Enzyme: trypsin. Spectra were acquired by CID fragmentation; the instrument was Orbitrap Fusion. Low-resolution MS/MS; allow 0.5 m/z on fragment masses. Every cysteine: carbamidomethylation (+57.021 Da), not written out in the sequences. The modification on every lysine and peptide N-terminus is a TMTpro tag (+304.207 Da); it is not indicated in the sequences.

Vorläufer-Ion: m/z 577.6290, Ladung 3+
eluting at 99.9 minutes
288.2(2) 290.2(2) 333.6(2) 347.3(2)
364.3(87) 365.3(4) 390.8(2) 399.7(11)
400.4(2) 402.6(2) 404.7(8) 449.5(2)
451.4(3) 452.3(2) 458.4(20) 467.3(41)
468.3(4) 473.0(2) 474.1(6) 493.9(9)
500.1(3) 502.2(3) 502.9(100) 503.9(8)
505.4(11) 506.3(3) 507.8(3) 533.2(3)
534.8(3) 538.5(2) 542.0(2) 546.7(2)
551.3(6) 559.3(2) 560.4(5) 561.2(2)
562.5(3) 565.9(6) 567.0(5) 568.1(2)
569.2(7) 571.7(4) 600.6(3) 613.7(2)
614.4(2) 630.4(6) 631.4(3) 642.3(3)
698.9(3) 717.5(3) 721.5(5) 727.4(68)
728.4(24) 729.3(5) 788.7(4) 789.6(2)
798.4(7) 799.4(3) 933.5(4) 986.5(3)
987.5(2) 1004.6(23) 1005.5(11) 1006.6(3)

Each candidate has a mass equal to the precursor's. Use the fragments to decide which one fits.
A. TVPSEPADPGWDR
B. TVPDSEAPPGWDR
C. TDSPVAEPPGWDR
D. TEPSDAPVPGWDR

B
Matched b and y ions stand at 6 for A, 13 for B, 7 for C and 8 for D.

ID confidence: high, 99%
Fragment ions: 364.3 y6^2 | 399.7 y7^2 | 458.4 b6-H2O^2 | 467.3 b6^2 | 493.9 b7-H2O^2 | 502.9 b7^2 | 505.4 b2 | 506.3 b2 isotope | 507.8 y9^2 | 533.2 y4 | 551.3 b8^2 | 630.4 y5 | 631.4 y5 isotope | 717.5 b4 | 727.4 y6 | 728.4 y6 isotope | 798.4 y7 | 799.4 y7 isotope | 933.5 b6 | 986.5 b7-H2O | 987.5 b7-H2O isotope | 1004.6 b7 | 1005.5 b7 isotope